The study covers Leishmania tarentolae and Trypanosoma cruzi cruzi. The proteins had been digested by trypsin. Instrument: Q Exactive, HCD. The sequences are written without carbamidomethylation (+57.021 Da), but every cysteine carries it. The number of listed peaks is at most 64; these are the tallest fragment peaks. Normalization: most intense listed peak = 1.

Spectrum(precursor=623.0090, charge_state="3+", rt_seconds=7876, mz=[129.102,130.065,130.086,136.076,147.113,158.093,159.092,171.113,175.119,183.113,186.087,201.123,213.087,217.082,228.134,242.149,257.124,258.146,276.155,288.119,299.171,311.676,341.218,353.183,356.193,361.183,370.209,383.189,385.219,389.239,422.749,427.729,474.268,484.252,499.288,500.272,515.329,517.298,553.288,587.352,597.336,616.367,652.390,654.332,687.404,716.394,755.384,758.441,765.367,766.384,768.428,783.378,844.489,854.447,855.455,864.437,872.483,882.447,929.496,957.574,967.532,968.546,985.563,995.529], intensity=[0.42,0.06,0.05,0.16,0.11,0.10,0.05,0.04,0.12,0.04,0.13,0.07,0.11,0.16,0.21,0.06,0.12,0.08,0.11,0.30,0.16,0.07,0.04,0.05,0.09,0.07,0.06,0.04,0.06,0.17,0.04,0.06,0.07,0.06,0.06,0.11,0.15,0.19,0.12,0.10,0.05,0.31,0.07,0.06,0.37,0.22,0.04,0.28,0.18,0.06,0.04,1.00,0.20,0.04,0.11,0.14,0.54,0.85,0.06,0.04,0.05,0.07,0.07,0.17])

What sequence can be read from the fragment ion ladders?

Converting the precursor at m/z 623.0090 (3+) to neutral mass gives 1866.005 Da.

Start at 19.018 (water plus a proton) and follow the y series from the C-terminus:
y1 147.113: +128.095 = K
y2 276.155: +129.042 = E
y3 389.239: +113.084 = L/I
y4 517.298: +128.059 = Q
y5 616.367: +99.069 = V
y6 687.404: +71.037 = A
y7 758.441: +71.037 = A
y8 872.483: +114.042 = N
y9 985.563: +113.080 = L/I
Beyond the last y ion, up to the whole peptide (MH+): 881.45 = residues left unassigned

From a start of one proton (1.007), the b ions read from the N-terminal end:
b 385.219: +384.212 = residues left unassigned
b 783.378: +398.159 = residues left unassigned
b 882.447: +99.069 = V
b 995.529: +113.082 = L/I

Reading, N- to C-terminus: [384.212][398.159]VLNAAVQLEK (unresolved stretches are given as masses). I and L are not distinguished.

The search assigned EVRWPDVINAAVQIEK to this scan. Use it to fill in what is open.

384.212 Da is EVR, whose residues add up to 384.212.
398.159 Da is WPD, whose residues add up to 398.159.
Its calculated mass is 1866.000 Da, and the precursor gives 1866.005.

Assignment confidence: 99%
Interpreted peaks: {"147.11": "y1", "276.16": "y2", "389.24": "y3", "517.30": "y4", "616.37": "y5", "687.40": "y6", "758.44": "y7", "872.48": "y8", "985.56": "y9", "385.22": "b3", "783.38": "b6", "882.45": "b7", "995.53": "b8", "129.10": "y1-H2O", "130.09": "y1-NH3", "258.15": "y2-H2O", "499.29": "y4-H2O", "500.27": "y4-NH3", "855.46": "y8-NH3", "968.55": "y9-NH3", "553.29": "b4-H2O", "765.37": "b6-H2O", "383.19": "b6-H2O++", "864.44": "b7-H2O", "201.12": "a2", "755.38": "a6", "854.45": "a7", "967.53": "a8", "158.09": "internal-NA-CO", "171.11": "internal-AV", "186.09": "internal-NA", "213.09": "internal-PD", "228.13": "internal-IN", "242.15": "internal-QI", "257.12": "internal-NAA", "299.17": "internal-INA", "341.22": "internal-VQI", "356.19": "internal-NAAV", "370.21": "internal-INAA", "159.09": "imm(W)"}